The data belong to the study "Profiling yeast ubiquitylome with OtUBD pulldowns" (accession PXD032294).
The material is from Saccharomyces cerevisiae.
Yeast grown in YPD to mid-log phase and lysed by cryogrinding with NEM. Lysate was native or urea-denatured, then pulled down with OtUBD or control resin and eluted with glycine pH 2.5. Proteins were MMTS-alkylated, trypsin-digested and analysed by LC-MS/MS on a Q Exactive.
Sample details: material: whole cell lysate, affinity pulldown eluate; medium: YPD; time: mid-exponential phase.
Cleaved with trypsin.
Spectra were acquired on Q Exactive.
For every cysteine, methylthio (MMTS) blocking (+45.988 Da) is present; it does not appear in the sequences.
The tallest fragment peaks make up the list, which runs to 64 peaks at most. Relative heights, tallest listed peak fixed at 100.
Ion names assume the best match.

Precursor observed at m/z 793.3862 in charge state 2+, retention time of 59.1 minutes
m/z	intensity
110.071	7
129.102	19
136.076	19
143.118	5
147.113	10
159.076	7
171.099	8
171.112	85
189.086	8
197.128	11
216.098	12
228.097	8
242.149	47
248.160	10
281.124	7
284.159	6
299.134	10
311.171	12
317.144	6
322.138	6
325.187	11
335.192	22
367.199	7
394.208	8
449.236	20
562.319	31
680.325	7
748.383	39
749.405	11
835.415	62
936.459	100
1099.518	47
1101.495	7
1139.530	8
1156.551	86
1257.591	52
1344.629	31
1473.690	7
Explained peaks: 147.113 = y1; 248.160 = y2; 335.192 = y3; 449.236 = y4; 562.319 = y5; 748.383 = y7; 835.415 = y8; 936.459 = y9; 1099.518 = y10; 1156.551 = y11; 1257.591 = y12; 1344.629 = y13; 171.112 = b2; 242.149 = b3; 129.102 = y1-H2O; 1139.530 = y11-NH3; 311.171 = b4-H2O; 143.118 = a2; 159.076 = int. AS; 189.086 = int. ST; 216.098 = int. GAS; 317.144 = int. GAST; 322.138 = int. TGY; 136.076 = imm(Y)
Call: IGASTGYTSGELNSTK - secure, 99%
Calculated mass: 1584.7631 Da
Cleavages seen: 13 of 15
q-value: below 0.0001
Source protein: SPS-sensor serine protease component SSY5 (SSY5, P47002)
Precursor neutral mass: 1584.758 Da
Order not fixed by the main ion series: I1-G2, G10-E11